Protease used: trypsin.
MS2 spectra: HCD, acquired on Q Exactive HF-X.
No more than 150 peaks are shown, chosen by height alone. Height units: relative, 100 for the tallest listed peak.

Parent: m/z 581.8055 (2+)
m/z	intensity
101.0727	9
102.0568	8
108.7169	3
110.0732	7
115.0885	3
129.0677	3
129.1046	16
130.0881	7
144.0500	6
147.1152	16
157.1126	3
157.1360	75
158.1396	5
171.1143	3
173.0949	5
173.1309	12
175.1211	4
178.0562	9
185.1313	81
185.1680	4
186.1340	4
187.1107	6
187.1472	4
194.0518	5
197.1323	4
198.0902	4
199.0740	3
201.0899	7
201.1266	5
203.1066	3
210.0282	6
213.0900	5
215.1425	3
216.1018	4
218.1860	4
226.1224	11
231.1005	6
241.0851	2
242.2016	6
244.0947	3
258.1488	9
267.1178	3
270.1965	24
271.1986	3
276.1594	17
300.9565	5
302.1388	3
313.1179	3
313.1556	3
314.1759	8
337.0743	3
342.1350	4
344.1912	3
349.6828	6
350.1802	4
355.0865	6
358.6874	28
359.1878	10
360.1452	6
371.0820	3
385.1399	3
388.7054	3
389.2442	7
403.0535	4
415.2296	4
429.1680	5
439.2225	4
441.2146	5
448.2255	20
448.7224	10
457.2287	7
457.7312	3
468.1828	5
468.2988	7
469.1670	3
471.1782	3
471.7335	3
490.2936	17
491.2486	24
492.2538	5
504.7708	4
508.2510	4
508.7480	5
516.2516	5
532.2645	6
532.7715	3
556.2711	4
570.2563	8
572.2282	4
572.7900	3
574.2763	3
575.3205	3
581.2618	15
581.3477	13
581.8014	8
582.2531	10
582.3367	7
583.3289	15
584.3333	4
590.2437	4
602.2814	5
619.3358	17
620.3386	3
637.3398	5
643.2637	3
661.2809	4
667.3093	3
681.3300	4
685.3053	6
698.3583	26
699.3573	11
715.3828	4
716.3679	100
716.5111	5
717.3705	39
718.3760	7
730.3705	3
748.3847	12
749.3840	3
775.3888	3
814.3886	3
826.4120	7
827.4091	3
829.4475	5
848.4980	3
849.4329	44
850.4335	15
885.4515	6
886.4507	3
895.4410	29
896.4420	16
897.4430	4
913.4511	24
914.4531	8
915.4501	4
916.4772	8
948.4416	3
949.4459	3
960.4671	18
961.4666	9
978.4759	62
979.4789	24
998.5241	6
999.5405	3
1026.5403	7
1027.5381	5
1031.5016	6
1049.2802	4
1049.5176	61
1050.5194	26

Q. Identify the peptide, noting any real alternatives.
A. IAETEETIEK
Posterior probability: 0.99

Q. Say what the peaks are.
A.
102.0568 → Imm-E
129.1046 → y1-18
130.0881 → y1-17
147.1152 → y1
157.1360 → a2
158.1396 → a2 13C
173.0949 → int(AE-28)
185.1313 → b2
186.1340 → b2 13C
187.1472 → int(TI-28)
197.1323 → int(TI-18)
201.0899 → int(AE)
203.1066 → int(ET-28)
213.0900 → int(ET-18)
215.1425 → int(TI)
231.1005 → int(ET)
258.1488 → y2-18
276.1594 → y2
302.1388 → int(AET)
314.1759 → b3
342.1350 → int(ETE-18)
360.1452 → int(ETE)
389.2442 → y3
415.2296 → b4
490.2936 → y4
516.2516 → y9-18^2+
581.8014 → p^2+
619.3358 → y5
620.3386 → y5 13C
730.3705 → y6-18
748.3847 → y6
749.3840 → y6 13C
849.4329 → y7
850.4335 → y7 13C
960.4671 → y8-18
961.4666 → y8-18 13C
978.4759 → y8
979.4789 → y8 13C
1031.5016 → y9-18
1049.5176 → y9
1050.5194 → y9 13C

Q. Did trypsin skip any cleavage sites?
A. No missed sites.

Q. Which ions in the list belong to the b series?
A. b2, b3 and b4.

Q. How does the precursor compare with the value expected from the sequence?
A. Calculated m/z: 581.7955; error: +17.1 ppm.

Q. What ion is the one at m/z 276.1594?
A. You are looking at y2 at m/z 276.1594, which corresponds to the last 2 residues (EK), charge 1+.